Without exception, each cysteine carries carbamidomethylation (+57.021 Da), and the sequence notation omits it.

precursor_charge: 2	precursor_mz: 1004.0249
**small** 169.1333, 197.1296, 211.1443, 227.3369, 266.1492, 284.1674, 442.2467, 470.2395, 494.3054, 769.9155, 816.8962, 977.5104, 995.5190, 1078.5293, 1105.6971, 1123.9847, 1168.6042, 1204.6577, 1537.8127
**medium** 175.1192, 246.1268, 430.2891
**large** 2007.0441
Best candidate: VPSWPLYYALNTGDVRR (confidence 90%)
Modifications: none; Precursor mass error: -1.1 ppm; Cleavages seen: 4 of 16; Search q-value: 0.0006; Protein match: Uncharacterized protein (NVIE_013660, A0A060HJZ5); Order not shown by the fragments: V1-P2, S3-W4, P5-D14, V15-R16
Peak annotations: 175.1192 (y1), 430.2891 (y3), 1537.8127 (y13), 197.1296 (b2), 470.2395 (b4), 266.1492 (b3-H2O), 169.1333 (a2), 442.2467 (a4), 995.5190 (prec-NH3++), 2007.0441 (prec)

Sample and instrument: The origin of the sample is Nitrososphaera viennensis EN76. Conditions of this sample: strain: EN76; material: cells; treatment: copper limitation (TETA chelator); time: 13 days; extract: TRIzol protein extract. Digestion: trypsin. What were the spectra measured on? Q Exactive Plus. Where isotope peaks gave a fragment's charge, it was converted to its singly charged m/z.